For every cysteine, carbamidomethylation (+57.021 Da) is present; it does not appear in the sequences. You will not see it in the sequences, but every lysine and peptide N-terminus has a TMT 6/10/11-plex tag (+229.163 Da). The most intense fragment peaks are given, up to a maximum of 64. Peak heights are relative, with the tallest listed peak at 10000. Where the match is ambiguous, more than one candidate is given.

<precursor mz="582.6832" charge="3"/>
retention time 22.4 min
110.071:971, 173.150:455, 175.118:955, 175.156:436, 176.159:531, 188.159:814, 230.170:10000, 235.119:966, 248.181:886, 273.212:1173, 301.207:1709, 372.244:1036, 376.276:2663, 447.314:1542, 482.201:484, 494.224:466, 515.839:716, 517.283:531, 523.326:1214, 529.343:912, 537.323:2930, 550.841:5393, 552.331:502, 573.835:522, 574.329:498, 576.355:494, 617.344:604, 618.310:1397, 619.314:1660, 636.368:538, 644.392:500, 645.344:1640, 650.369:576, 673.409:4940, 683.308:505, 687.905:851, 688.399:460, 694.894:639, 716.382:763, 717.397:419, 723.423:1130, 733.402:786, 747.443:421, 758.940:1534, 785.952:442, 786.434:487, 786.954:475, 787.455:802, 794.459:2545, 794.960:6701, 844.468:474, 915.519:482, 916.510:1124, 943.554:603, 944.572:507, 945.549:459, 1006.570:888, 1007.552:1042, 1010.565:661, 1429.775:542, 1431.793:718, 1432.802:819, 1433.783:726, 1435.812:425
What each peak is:
376.276	y1
447.314	y2
576.355	y3
673.409	y4
515.839	y5++
644.392	y8++
687.905	y9++
723.423	y10++
301.207	b1
372.244	b2
645.344	b5
716.382	b6
537.323	b7++
650.369	b9++
273.212	a1
617.344	a5
230.170	cleaved tag
Possible sequences:
1. AASGEAKPQ[+0.9840]AK (99%)
Error: -0.8 ppm | Explained intensity: 42% | Backbone bonds with an ion: 9 of 10 | Organism: Mus musculus | Measured neutral mass: 1745.028 Da | Order not fixed by the main ion series: G4-E5

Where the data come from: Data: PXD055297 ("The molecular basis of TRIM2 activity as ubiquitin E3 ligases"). Species listed for the study: Homo sapiens and Mus musculus. Experimental condition: method: TMT isobaric labelling, high pH reversed-phase fractionation, nanoLC-MS/MS DDA; fraction: fraction 11. Cleavage enzyme: trypsin. Precursor fragmentation: HCD.